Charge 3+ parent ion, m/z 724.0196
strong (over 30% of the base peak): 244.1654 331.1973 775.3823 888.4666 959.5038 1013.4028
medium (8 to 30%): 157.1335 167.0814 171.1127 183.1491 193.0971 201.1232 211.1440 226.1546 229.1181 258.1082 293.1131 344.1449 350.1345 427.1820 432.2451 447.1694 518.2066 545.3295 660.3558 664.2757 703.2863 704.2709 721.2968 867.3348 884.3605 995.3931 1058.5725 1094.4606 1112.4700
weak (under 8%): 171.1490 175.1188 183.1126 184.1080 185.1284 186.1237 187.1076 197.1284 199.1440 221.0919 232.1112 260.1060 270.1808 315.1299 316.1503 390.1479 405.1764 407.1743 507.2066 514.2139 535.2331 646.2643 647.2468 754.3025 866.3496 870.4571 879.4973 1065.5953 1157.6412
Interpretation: QMFGAEGYEVVAIN[Deamidated]DLTSPK
Confidence: very strong
Precursor mass error: +3.2 ppm; Intensity explained: 88%; Source protein: Glyceraldehyde-3-phosphate dehydrogenase (gap, C7GDN3); Stretches of unproven order: Q1-M2, G4-A5, P19-K20
Peak labels: 775.3823 y7+, 959.5038 y9+, 888.4666 y8+, 1013.4028 b9+, 244.1654 y2+, 331.1973 y3+, 1058.5725 y10+, 660.3558 y6+, 995.3931 b9-H2O+, 545.3295 y5+, 721.2968 b7+, 447.1694 b4-NH3+, 1112.4700 b10+, 884.3605 b8+, 201.1232 internal EV-CO, 432.2451 y4+, 704.2709 b7-NH3+, 518.2066 b5-NH3+, 157.1335 internal AI-CO, 293.1131 internal YE, 229.1181 internal EV, 171.1127 internal VA, 344.1449 internal IN[Deamidated]D, 193.0971 internal GY-CO, 350.1345 internal EGY, 664.2757 b6+, 703.2863 b7-H2O+, 1094.4606 b10-H2O+, 226.1546 y2-H2O+, 867.3348 b8-NH3+, 258.1082 internal GAE, 221.0919 internal GY, 647.2468 b6-NH3+, 390.1479 b3-NH3+, 171.1490 internal VV-CO, 260.1060 b2+, 866.3496 b8-H2O+, 199.1440 internal VV, 1157.6412 y11+, 407.1743 b3+, 535.2331 b5+, 405.1764 internal FGAE, 185.1284 internal AI, 232.1112 a2+, 646.2643 b6-H2O+, 315.1299 internal GAEG, 270.1808 internal VVA, 870.4571 y8-H2O+

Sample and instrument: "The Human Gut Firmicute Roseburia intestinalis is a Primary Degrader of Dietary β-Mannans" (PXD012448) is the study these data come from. The analysed material came from Roseburia intestinalis L1-82. The sample: strain: L1-82; genome: PRJNA30005; medium: YCFA with 0.5% glucose; time: mid-exponential phase. Digest: trypsin. Note that the data were acquired on Q Exactive with HCD fragmentation.